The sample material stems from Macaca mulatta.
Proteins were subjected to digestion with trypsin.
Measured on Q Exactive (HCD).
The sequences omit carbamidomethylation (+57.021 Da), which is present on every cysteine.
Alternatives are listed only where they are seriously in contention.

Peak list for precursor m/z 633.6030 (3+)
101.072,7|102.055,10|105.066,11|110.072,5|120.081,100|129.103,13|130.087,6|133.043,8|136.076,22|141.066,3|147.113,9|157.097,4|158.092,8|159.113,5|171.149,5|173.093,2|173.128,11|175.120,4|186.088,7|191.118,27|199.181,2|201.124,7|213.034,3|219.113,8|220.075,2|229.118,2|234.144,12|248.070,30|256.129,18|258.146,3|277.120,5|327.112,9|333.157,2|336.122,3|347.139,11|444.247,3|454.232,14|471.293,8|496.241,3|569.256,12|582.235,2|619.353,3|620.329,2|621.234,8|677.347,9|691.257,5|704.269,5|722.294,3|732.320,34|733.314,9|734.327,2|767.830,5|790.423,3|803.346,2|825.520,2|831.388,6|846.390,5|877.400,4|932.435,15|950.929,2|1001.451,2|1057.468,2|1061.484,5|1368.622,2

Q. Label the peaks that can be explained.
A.
  147.113 y1 +K
  234.144 y2 +S
  454.232 y4 +GY
  569.256 y5 +D
  732.320 y6 +Y
  831.388 y7 +V
  932.435 y8 +T
  1061.484 y9 +E
  248.070 b2 +SC
  347.139 b3 +V
  691.257 b6 +PSC
  129.103 y1-H2O
  130.087 y1-NH3
  767.830 y13-H2O^2
  220.075 a2
  173.128 internal TV-CO
  201.124 internal TV
  277.120 internal FE
  336.122 internal YDG
  621.234 internal PSCFE
  102.055 immonium E
  120.081 immonium F
  133.043 immonium C(cam)
  136.076 immonium Y

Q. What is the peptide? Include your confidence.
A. SCVPSCFETVYDGYSK, probability 99%

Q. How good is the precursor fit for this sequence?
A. Using the theoretical m/z of 633.6027, one obtains an error of +0.5 ppm.

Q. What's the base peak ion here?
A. m/z 120.081 is assigned as immonium F, that is, the immonium ion of phenylalanine.